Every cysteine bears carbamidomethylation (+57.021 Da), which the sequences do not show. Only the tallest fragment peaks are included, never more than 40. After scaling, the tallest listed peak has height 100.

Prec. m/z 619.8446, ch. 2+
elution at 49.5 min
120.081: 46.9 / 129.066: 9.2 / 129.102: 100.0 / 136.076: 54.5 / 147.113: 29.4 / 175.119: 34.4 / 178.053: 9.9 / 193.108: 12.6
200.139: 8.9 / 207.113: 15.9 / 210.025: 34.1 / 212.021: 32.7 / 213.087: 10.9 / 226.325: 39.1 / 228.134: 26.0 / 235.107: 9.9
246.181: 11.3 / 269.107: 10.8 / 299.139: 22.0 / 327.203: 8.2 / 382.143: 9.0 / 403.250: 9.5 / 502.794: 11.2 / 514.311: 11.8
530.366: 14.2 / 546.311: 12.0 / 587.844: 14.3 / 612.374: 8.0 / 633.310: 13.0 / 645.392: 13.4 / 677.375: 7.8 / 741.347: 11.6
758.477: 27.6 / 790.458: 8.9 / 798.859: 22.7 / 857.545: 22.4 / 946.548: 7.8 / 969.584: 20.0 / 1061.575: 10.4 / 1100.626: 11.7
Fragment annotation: y1 = 147.11; y2 = 246.18; y5 = 530.37; y6 = 645.39; y7 = 758.48; y8 = 857.55; y9^2 = 502.79; y10^2 = 546.31; b2 = 235.11; b3 = 382.14; y1-18 = 129.10; y10-64^2 = 514.31; a2 = 207.11; precursor-64^2 = 587.84; F immonium = 120.08
First choice: FSM(ox)VIDKGVVK [secure]
PTMs: oxidation on M3
Calculated mass: 1237.6740 Da
Mass error: +0.5 ppm
Protein match: Peroxiredoxin-5, mitochondrial (Prdx5, Q9R063)
Protein positions: 180-190
Measured neutral mass: 1237.675 Da

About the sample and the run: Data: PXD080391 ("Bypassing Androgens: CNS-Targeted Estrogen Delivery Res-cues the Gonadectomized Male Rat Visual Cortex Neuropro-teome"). The sample is from Rattus norvegicus. Sample conditions: strain: Brown Norway; material: visual cortex. Protein cleavage by trypsin. Data acquired on Orbitrap Exploris 480.